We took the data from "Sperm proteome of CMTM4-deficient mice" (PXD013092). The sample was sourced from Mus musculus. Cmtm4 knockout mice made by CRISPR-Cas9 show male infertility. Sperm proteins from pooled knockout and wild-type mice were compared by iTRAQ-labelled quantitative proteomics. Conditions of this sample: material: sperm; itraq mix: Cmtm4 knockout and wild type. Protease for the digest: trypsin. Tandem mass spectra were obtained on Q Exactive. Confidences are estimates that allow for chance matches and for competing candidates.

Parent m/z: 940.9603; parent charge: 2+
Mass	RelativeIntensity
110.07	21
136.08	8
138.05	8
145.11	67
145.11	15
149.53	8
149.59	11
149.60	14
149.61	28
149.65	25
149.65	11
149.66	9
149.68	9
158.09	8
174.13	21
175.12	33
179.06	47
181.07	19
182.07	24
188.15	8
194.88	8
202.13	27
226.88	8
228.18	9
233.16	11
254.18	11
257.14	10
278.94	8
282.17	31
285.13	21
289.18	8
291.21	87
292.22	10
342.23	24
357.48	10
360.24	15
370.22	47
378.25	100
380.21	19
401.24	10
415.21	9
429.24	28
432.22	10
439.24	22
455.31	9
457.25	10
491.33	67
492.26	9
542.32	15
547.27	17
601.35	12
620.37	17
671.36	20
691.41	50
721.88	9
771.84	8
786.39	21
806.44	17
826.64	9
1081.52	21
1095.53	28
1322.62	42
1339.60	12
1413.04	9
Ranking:
1. [iTRAQ4plex]-HFLEDSSDDAELSK[iTRAQ4plex]	0.99
Mods: an iTRAQ 4-plex tag on the N-terminus and an iTRAQ 4-plex tag on K14; Theoretical neutral mass: 1879.9043 Da; Matched intensity: 46%; Bonds covered: 11 of 13; Precursor neutral mass: 1879.906 Da
Peaks accounted for: imm H 110.07, intact tag 145.11, a1 254.18, b1 282.17, y1 291.21, y2-H2O 360.24, y2 378.25, a2 401.24, b2 429.24, y3 491.33, b3 542.32, y4 620.37, b4 671.36, y5 691.41, b5 786.39, y6 806.44, y9 1095.53, y11 1339.60